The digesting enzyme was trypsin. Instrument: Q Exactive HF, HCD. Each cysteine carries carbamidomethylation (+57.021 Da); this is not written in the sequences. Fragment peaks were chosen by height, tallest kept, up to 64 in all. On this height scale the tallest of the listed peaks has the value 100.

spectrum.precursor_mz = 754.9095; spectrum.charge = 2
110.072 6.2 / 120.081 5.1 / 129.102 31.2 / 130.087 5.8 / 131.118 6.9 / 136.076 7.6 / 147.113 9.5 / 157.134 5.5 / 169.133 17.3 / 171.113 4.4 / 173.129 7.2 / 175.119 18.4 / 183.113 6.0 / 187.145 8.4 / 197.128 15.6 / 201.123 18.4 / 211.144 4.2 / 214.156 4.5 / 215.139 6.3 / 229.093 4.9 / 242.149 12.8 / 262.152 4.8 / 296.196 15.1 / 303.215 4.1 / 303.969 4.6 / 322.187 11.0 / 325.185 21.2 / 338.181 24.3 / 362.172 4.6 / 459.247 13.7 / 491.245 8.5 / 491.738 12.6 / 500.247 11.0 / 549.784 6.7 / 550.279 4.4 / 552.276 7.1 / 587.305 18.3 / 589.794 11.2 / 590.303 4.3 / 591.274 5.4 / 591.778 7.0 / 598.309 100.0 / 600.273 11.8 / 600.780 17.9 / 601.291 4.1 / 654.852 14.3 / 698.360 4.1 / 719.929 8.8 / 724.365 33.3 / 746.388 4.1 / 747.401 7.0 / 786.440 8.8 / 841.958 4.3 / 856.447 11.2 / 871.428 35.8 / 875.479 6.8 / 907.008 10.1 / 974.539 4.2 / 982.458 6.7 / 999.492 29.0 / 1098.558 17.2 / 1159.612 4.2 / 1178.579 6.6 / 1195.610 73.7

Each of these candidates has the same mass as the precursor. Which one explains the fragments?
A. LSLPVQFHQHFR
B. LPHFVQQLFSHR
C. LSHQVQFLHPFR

LSLPVQFHQHFR (A). Matched b and y ion counts: 14 for A, 3 for B and 6 for C.

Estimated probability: 99%
Peak labels:
110.072	imm. H
120.081	imm. F
169.133	int(PV-CO)
173.129	a(2)
175.119	y(1)
183.113	b(2)-H2O
197.128	int(PV)
201.123	b(2)
211.144	int(LP)
296.196	b(3)-H2O
322.187	y(2)
325.185	int(PVQ)
459.247	y(3)
491.738	y(7)-NH3^2
500.247	y(7)^2
549.784	y(8)^2
587.305	y(4)
589.794	y(9)-NH3^2
598.309	y(9)^2
654.852	y(10)^2
724.365	y(5)
871.428	y(6)
982.458	y(7)-NH3
999.492	y(7)
1098.558	y(8)
1178.579	y(9)-NH3
1195.610	y(9)